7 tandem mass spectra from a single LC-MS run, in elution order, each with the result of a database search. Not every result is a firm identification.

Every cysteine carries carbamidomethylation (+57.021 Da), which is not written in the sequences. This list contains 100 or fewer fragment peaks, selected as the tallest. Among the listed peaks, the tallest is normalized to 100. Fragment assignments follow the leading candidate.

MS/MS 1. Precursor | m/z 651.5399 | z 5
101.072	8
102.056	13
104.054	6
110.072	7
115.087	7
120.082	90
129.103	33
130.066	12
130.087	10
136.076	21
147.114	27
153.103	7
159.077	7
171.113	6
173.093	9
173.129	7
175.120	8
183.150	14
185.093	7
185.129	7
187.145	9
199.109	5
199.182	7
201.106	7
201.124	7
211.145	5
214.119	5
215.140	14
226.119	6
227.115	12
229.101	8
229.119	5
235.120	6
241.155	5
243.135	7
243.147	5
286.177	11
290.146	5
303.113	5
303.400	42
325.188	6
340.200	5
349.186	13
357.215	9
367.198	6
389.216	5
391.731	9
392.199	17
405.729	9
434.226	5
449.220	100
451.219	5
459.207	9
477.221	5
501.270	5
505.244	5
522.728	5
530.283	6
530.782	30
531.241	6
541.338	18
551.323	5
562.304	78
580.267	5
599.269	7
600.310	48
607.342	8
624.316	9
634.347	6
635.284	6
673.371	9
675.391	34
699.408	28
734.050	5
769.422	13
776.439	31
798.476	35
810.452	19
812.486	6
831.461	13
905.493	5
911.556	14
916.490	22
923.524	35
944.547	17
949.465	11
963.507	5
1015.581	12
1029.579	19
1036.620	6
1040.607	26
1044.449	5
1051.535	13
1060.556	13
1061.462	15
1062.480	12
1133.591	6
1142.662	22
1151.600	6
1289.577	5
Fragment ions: imm Q 101.072; imm E 102.056; imm M 104.054; imm H 110.072; imm F 120.082; y1-H2O 129.103; y1-NH3 130.087; imm Y 136.076; y1 147.114; b2-H2O 153.103; b2 171.113; int. TL-CO 187.145; int. PM-CO 201.106; int. TL 215.140; int. QP 226.119; int. PM 229.101; int. LE 243.135; int. GGGM 303.113; y4 392.199; y5 449.220; int. PMFT 477.221; b5 501.270; y6 562.304; y16³⁺ 624.316; y7 675.391; b7 699.408; y8 776.439; b8 798.476; y9-H2O 905.493; b9 911.556; b10 1040.607; y11-H2O 1133.591; y11 1151.600
Suggested sequence: LGSDKVVVLEPEDKHYYQPMFTLIGGGMK with an M+2 precursor [90%]; LGSDKVVVLEPEDKHYYQ[Deamidated]PMFTLIGGGMK with an M+1 precursor [5%]
PTMs: none; Cleavages seen: 14 of 28

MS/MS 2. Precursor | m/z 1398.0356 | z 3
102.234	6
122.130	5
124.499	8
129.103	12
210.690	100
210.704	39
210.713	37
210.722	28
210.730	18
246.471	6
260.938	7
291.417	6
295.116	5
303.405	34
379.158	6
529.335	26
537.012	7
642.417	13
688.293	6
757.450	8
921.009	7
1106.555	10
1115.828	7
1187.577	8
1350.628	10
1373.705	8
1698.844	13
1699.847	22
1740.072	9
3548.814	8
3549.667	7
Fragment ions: y1-H2O 129.103; y5 529.335; y6 642.417; y7 757.450; b10 1187.577; b11 1350.628; y15 1698.844; y15 13C 1699.847
Suggested sequence: LADLM[Oxidation]ERDQVYLASLETLDNGKPYSMSYNVDLPTAIK with an M+2 precursor [40%]; LADLM[Oxidation]ERDQVYLASLETLDN[Deamidated]GKPYSMSYNVDLPTAIK with an M+1 precursor [20%]; another sequence or form [40%]

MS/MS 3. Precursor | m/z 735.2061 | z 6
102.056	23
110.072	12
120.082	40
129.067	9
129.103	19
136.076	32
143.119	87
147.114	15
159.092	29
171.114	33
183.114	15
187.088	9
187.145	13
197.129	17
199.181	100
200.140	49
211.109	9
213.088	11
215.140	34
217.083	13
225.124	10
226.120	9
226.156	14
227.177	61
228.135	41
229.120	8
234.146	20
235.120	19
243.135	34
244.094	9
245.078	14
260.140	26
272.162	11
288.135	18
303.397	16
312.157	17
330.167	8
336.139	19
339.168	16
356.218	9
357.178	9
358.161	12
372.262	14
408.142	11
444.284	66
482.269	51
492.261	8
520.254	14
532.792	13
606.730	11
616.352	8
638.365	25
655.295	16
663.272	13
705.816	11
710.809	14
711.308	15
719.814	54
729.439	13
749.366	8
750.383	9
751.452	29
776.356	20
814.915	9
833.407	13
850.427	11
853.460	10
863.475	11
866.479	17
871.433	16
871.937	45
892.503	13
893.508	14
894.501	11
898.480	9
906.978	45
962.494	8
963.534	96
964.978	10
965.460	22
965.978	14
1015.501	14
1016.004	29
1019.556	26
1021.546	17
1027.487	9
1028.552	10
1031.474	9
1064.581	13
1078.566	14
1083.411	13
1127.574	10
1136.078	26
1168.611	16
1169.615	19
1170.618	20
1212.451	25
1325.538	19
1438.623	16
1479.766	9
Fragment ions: imm E 102.056; imm H 110.072; imm F 120.082; y1-H2O 129.103; imm Y 136.076; int. LG-CO 143.119; y1 147.114; int. LG 171.114; int. TL-CO 187.145; int. TL-H2O 197.129; a2 199.181; int. IN-CO 200.140; int. PD 213.088; int. TL 215.140; int. DT 217.083; int. EL-H2O 225.124; b2 227.177; int. IN 228.135; int. LD 229.120; y2 234.146; int. PH 235.120; int. EL 243.135; int. DE 245.078; int. LSA 272.162; int. LDT-H2O 312.157; int. LDT 330.167; int. EIN-H2O 339.168; int. ELI 356.218; int. EIN 357.178; int. DEL 358.161; int. EYD 408.142; y4 444.284; y9²⁺ 482.269; int. PDLGH 520.254; y10²⁺ 532.792; y6 638.365; b11²⁺ 655.295; b12-H2O²⁺ 710.809; b12-NH3²⁺ 711.308; b12²⁺ 719.814; y7 751.452; b13²⁺ 776.356; y8 866.479; y17²⁺ 906.978; y18-H2O²⁺ 962.494; y9 963.534; y10 1064.581; y20²⁺ 1078.566; y21-NH3²⁺ 1127.574; y21²⁺ 1136.078; b12 1438.623; y14 1479.766
Suggested sequence: ILSADKNCEYDELIEINLDTLEPHVNGPFTPDLGHPISK with an M+2 precursor [85%]; ILSADKNCEYDELIEIN[Deamidated]LDTLEPHVNGPFTPDLGHPISK with an M+1 precursor [5%]
PTMs: only the fixed ones; Cleavages seen: 16 of 38

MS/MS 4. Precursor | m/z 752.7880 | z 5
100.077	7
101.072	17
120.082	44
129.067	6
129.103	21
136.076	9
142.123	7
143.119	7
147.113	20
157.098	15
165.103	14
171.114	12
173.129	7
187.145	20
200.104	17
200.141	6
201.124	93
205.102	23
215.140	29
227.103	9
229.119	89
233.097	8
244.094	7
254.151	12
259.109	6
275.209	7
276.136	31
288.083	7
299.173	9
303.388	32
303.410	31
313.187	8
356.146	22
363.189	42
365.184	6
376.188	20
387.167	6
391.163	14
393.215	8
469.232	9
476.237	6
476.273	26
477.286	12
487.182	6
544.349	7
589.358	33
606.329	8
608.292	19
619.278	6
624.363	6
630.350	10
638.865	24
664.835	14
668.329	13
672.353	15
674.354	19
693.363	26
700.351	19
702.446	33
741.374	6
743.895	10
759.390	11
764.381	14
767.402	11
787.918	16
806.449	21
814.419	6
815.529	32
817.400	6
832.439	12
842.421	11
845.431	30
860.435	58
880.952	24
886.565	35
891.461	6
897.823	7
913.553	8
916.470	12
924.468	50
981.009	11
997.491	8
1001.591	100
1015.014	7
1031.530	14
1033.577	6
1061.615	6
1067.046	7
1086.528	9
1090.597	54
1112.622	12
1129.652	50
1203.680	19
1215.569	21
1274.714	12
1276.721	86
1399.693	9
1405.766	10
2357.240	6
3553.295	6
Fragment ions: imm Q 101.072; y1-H2O 129.103; y1 147.113; a2 205.102; b2 233.097; int. AN[Deamidated]G 244.094; y2 275.209; int. N[Deamidated]GD 288.083; int. AQV 299.173; int. IAQ 313.187; int. PEE 356.146; int. PEEI 469.232; y4 477.286; y5 606.329; b11²⁺ 608.292; b12²⁺ 664.835; int. PEEIAQ 668.329; b6 672.353; y6 693.363; b13²⁺ 700.351; b7-H2O 741.374; b7 759.390; b14²⁺ 764.381; y15²⁺ 787.918; y7 806.449; a8 832.439; b8-H2O 842.421; y16²⁺ 845.431; b8 860.435; y17²⁺ 880.952; y18²⁺ 924.468; y19²⁺ 981.009; y20²⁺ 1031.530; y9 1033.577; y21²⁺ 1067.046; b10 1086.528; y10 1090.597; y11 1203.680; b11 1215.569; y12 1274.714; b13 1399.693
Suggested sequence: TMSRPVSTPEEIAQVATISAN[Deamidated]GDQAIGNLISEAMKK with an M+1 precursor [90%]
PTMs: deamidation on N21; Cleavages seen: 26 of 35

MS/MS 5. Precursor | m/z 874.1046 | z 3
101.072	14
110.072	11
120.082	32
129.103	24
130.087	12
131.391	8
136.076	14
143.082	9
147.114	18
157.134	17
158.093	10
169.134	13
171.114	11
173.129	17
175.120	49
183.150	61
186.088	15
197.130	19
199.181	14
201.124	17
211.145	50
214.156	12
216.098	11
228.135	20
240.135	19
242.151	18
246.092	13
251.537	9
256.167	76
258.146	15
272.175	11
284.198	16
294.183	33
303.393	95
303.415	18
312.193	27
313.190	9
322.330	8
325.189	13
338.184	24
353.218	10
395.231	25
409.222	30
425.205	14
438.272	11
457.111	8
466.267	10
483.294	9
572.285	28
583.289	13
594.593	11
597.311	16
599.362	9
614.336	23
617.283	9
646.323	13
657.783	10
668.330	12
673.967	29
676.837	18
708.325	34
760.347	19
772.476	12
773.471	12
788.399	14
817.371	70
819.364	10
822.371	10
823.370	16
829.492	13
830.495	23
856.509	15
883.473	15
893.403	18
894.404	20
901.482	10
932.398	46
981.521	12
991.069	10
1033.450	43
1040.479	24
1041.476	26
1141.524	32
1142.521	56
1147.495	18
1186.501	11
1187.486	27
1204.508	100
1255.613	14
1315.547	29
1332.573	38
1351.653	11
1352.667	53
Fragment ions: imm Q 101.072; imm Y 136.076; b2 143.082; y1-NH3 158.093; y1 175.120; int. LGS-H2O 240.135; int. GGM 246.092; b3 256.167; int. LGS 258.146; int. ILG 284.198; y2 338.184; y3 409.222; b5-NH3 466.267; b5 483.294; y4 572.285; y12-H2O²⁺ 657.783; y6 760.347; y7 817.371; y8 932.398; y9 1033.450; y10 1147.495; y11-H2O 1186.501; y11-NH3 1187.486; y11 1204.508; y12-NH3 1315.547; y12 1332.573
Suggested sequence: AAIINM[Oxidation]SSILGSIQGNTDGGMYAYR with an M+1 precursor [90%]
PTMs: oxidation on M6; Cleavages seen: 14 of 24

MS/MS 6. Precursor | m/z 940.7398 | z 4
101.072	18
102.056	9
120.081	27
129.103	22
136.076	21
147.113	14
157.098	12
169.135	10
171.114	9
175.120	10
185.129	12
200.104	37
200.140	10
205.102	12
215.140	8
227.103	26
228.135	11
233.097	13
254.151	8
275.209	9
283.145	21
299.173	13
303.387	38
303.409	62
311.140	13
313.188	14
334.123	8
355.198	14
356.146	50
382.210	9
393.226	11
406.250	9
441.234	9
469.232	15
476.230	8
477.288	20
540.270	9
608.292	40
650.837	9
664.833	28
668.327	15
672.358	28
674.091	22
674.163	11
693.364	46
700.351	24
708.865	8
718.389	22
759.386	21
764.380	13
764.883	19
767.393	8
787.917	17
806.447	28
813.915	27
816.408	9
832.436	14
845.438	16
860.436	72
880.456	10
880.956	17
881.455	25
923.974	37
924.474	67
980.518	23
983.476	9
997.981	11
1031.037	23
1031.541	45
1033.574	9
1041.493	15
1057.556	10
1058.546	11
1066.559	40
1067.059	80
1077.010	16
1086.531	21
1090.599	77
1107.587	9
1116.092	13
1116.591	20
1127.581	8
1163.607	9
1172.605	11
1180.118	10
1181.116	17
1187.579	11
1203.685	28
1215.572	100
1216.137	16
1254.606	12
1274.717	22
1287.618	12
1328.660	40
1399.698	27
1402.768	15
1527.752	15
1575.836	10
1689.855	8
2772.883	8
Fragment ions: imm Q 101.072; imm E 102.056; y1-H2O 129.103; y1 147.113; int. VA 171.114; int. IA 185.129; int. AQ 200.104; int. QV-CO 200.140; a2 205.102; int. TI 215.140; int. PE 227.103; int. QV 228.135; b2 233.097; y2 275.209; int. AQV 299.173; int. IAQ 313.188; int. PEE 356.146; y3 406.250; int. PEEI 469.232; b4 476.230; y4 477.288; int. PEEIA 540.270; b11²⁺ 608.292; b12²⁺ 664.833; int. PEEIAQ 668.327; b6 672.358; y6 693.364; b13²⁺ 700.351; b7 759.386; b14²⁺ 764.380; b14²⁺ 13C 764.883; y15²⁺ 787.917; y7 806.447; b15²⁺ 813.915; a8 832.436; b8 860.436; y17²⁺ 880.456; y17²⁺ 13C 880.956; y17²⁺ 13C2 881.455; y18²⁺ 923.974; y18²⁺ 13C 924.474; y19²⁺ 980.518; y20²⁺ 1031.037; y20²⁺ 13C 1031.541; y9 1033.574; y21-H2O²⁺ 1057.556; y21²⁺ 1066.559; y21²⁺ 13C 1067.059; b10 1086.531; y10 1090.599; y22-NH3²⁺ 1107.587; y22²⁺ 1116.092; y22²⁺ 13C 1116.591; y23²⁺ 1180.118; a11 1187.579; y11 1203.685; b11 1215.572; y12 1274.717; b12 1328.660; b13 1399.698; y13 1402.768; b14 1527.752
Suggested sequence: TMSRPVSTPEEIAQVATISANGDQAIGNLISEAMKK with an M+2 precursor [90%]; TMSRPVSTPEEIAQVATISAN[Deamidated]GDQAIGNLISEAMKK with an M+1 precursor [5%]
PTMs: none; Cleavages seen: 27 of 35

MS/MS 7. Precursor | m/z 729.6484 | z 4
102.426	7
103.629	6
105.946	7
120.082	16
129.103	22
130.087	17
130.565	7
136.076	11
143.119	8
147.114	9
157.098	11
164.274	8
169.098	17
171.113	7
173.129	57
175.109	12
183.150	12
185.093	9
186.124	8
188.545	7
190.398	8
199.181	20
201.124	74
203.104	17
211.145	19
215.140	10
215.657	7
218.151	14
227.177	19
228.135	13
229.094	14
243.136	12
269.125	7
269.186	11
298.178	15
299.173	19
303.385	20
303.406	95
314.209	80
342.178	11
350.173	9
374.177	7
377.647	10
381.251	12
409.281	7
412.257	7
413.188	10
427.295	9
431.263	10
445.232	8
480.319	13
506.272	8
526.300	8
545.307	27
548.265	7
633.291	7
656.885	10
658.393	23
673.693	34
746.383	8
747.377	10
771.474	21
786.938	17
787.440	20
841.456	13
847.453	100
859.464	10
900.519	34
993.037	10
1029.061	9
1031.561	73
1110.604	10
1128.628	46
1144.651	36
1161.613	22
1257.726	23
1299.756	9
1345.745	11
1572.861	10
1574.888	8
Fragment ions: imm Y 136.076; a2 175.109; b2-H2O 185.093; b2 203.104; b3-H2O 298.178; int. LNA 299.173; int. NNI 342.178; y3 350.173; int. IEM 374.177; int. ILNA 412.257; b4 445.232; y4 506.272; b6 633.291; b7 746.383; y14²⁺ 786.938; y14²⁺ 13C 787.440; b8-H2O 841.456; y7 847.453; b8 859.464; y18²⁺ 993.037; y10 1161.613; y12 1345.745; y14 1572.861
Suggested sequence: TTIEMGLLAANNILNAIEGKPMIRPAY with an M+1 precursor [90%]
PTMs: none; Cleavages seen: 12 of 26

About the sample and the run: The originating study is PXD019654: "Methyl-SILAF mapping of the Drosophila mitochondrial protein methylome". Source organism: Drosophila melanogaster. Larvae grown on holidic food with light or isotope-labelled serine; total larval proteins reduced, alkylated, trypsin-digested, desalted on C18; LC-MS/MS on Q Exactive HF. Cleavage enzyme: trypsin. Fragmentation = HCD.